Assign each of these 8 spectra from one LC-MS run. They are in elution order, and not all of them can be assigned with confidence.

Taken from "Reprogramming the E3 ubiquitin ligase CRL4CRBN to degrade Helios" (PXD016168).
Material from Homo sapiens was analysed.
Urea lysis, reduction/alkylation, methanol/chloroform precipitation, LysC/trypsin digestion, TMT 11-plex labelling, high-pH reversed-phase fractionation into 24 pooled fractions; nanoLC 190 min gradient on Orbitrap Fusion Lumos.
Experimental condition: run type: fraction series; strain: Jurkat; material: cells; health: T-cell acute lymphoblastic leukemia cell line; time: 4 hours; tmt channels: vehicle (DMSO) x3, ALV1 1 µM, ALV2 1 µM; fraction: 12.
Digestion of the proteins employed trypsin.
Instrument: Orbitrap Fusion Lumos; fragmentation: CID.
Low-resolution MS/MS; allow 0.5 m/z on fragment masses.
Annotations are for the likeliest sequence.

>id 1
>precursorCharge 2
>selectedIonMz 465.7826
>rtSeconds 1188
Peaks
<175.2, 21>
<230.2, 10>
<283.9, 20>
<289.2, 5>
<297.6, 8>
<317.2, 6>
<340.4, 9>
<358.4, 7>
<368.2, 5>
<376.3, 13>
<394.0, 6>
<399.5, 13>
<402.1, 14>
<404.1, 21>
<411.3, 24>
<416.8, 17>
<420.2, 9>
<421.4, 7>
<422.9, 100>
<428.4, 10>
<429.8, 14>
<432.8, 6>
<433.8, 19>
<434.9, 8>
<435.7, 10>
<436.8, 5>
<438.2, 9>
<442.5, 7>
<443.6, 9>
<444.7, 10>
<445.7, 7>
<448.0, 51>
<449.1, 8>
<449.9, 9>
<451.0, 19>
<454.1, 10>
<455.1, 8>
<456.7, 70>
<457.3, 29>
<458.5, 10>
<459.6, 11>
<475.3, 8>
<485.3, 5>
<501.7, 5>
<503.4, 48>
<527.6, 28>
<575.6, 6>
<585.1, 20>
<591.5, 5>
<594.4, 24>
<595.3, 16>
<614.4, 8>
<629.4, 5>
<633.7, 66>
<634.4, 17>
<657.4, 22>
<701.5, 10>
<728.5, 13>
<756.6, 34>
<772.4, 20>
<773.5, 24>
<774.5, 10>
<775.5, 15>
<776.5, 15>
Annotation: [(175.2, "y1 +R"), (428.4, "y4 +PGV"), (614.4, "y6 +SV"), (317.2, "b1 +(+229.16)-S"), (404.1, "b2 +S"), (503.4, "b3 +V"), (657.4, "b5 +PG"), (756.6, "b6 +V"), (411.3, "y4-NH3"), (485.3, "b3-H2O"), (289.2, "a1"), (376.3, "a2"), (475.3, "a3"), (629.4, "a5"), (456.7, "precursor-H2O 2+")]
Putative IDs:
1. (+229.16)-SSVPGVR: 55%
Observed mass: 929.551 Da

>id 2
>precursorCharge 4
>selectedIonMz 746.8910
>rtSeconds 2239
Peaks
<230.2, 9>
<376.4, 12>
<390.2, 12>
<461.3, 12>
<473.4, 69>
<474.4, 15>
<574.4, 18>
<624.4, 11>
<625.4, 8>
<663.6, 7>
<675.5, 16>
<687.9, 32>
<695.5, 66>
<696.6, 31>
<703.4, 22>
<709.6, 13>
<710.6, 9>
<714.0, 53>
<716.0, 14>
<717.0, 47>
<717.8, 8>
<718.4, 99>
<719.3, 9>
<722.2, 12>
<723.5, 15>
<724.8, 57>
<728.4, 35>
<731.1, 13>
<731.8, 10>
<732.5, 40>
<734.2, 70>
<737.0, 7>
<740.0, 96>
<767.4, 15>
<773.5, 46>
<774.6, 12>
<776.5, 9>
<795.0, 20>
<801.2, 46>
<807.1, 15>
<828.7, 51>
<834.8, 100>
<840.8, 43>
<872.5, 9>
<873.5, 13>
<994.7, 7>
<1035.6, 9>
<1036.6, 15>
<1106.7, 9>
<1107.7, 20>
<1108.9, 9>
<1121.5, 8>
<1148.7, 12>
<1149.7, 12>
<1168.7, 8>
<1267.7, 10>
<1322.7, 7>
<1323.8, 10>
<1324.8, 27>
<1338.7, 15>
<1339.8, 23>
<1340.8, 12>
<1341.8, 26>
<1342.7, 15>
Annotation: no ion series assigned
Putative IDs: no confident match
Observed mass: 2983.535 Da

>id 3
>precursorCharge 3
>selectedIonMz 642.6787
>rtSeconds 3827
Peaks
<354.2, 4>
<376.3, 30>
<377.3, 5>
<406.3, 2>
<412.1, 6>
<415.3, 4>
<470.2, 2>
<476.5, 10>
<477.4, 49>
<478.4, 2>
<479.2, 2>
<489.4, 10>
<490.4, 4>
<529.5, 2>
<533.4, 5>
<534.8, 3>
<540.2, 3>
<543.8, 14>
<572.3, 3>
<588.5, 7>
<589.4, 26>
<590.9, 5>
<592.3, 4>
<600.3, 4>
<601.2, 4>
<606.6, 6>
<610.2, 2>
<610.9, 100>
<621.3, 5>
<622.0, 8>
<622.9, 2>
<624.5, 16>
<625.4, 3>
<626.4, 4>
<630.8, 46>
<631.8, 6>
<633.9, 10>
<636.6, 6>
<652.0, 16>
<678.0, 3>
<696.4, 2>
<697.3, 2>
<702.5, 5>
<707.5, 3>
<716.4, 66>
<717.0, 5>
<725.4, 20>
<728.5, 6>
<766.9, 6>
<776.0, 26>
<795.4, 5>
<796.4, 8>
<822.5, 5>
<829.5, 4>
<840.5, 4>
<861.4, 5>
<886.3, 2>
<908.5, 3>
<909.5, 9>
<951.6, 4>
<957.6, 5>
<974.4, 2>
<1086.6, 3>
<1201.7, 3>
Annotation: [(376.3, "y1 +K(+229.16)"), (477.4, "y2 +T"), (624.5, "y3 +F"), (840.5, "y5 +DT"), (728.5, "b4"), (829.5, "b5 +T"), (957.6, "b6 +Q"), (1086.6, "b7 +E"), (543.8, "b7 2+"), (1201.7, "b8 +D"), (652.0, "b9 2+ +T"), (707.5, "y4-H2O"), (822.5, "y5-H2O"), (951.6, "y6-H2O"), (476.5, "y6-H2O 2+"), (716.4, "b10-H2O 2+"), (725.4, "y4 or b10 2+"), (377.3, "y1 M+1"), (478.4, "y2 M+1"), (625.4, "y3 M+1")]
Putative IDs:
1. (+229.16)-ELQQTQEDTFTK(+229.16): 99%
Chemical formula: C78[13C]8H138N18[15N]2O29; Observed mass: 1925.014 Da; Order taken from the database: E1-Q4

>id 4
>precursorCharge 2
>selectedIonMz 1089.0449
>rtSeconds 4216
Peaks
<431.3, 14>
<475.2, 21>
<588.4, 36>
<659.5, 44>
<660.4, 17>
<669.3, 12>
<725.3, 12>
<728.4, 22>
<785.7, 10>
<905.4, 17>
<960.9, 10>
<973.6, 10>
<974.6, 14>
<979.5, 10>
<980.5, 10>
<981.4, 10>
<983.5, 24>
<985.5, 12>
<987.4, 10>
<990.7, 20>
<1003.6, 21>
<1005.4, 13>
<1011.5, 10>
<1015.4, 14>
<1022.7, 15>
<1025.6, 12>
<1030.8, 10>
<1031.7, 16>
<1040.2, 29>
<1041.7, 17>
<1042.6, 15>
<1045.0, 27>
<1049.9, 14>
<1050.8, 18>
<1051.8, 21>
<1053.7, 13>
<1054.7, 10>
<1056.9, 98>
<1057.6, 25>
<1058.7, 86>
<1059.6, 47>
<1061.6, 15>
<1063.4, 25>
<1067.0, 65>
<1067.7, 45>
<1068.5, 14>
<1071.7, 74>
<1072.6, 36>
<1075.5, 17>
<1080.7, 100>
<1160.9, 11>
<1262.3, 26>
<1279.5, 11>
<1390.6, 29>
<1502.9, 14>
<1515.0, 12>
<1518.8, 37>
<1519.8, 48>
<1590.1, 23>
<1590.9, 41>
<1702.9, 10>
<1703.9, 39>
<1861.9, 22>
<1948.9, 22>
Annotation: no ion series assigned
Putative IDs: unknown
Observed mass: 2176.075 Da

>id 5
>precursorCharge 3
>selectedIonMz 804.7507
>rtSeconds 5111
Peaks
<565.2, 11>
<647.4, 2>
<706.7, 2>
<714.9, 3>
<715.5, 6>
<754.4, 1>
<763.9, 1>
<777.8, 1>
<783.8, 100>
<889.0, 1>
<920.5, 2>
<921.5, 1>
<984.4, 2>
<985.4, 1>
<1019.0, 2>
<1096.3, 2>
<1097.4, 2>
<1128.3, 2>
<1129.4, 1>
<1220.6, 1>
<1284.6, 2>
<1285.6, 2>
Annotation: [(565.2, "y8 2+"), (714.9, "y11 2+ +QGD"), (1284.6, "b9"), (1019.0, "b16 2+"), (1285.6, "b9 M+1")]
Putative IDs:
1. (+229.16)-MM(+15.99)ETMDQGDVIIRPSSK(+229.16): 35%
2. (+229.16)-MMETM(+15.99)DQGDVIIRPSSK(+229.16): 35%
3. (+229.16)-M(+15.99)METMDQGDVIIRPSSK(+229.16): 20%
Observed mass: 2411.230 Da

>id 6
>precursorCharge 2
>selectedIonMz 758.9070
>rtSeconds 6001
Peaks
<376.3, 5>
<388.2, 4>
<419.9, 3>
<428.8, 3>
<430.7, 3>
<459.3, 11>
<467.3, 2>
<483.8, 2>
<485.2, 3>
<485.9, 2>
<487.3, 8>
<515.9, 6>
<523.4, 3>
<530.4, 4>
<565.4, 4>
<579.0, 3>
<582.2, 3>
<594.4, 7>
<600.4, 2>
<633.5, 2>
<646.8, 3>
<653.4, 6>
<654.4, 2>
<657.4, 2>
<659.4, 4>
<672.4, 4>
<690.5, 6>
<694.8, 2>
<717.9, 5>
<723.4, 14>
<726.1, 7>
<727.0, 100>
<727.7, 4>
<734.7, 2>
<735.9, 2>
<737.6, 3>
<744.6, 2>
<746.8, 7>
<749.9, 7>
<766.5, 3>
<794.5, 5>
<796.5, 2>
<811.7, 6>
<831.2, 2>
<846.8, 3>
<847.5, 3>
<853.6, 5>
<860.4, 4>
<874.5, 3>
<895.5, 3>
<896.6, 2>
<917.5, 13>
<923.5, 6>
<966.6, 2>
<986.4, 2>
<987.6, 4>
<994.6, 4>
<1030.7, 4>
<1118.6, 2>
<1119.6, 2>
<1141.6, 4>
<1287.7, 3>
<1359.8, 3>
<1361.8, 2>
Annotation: [(594.4, "y5"), (723.4, "y6 +E"), (860.4, "y7 +H"), (430.7, "y7 2+"), (459.3, "b2 +(+229.16)-TQ"), (657.4, "b4 +VV"), (794.5, "b5 +H"), (923.5, "b6 +E"), (530.4, "a3"), (766.5, "a5")]
Putative IDs:
1. (+229.16)-TQVVHESFQGR: 50%
Observed mass: 1515.799 Da

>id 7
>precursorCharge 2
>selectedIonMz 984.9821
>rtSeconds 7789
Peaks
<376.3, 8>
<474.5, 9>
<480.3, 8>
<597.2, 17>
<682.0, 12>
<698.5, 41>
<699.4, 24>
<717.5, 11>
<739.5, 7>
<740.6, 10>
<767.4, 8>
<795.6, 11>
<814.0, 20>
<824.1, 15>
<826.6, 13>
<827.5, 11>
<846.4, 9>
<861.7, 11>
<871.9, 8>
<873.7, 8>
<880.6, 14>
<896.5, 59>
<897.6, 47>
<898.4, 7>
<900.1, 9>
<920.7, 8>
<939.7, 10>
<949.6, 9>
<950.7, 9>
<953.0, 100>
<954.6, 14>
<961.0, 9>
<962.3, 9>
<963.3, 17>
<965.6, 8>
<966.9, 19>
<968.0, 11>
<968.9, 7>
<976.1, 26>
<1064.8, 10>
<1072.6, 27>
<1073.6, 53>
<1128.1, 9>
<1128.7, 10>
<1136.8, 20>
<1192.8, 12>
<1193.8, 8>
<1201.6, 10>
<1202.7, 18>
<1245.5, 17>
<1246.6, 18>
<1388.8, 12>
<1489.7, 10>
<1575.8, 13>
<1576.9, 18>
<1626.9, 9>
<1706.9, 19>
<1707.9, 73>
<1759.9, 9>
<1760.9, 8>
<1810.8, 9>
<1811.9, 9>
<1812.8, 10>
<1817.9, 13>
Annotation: no ion series assigned
Putative IDs: unknown
Observed mass: 1967.950 Da

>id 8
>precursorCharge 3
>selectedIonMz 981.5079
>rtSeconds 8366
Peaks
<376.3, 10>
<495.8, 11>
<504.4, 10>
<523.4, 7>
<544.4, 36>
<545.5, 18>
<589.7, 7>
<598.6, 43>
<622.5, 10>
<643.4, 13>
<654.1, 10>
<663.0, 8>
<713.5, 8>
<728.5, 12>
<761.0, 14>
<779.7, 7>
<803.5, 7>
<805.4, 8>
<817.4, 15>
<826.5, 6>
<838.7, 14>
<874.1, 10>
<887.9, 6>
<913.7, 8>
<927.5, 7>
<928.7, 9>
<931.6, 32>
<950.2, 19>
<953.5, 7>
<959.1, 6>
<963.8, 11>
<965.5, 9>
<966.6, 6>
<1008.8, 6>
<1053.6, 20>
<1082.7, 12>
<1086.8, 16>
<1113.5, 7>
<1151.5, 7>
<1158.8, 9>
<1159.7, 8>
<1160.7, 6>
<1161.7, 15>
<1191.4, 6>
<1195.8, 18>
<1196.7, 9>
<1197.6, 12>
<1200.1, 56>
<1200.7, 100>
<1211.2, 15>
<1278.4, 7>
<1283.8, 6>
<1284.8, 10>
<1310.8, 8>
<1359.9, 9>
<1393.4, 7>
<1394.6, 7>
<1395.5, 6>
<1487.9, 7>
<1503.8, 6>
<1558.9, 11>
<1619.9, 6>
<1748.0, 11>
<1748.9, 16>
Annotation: no ion series assigned
Putative IDs: unassigned
Observed mass: 2941.502 Da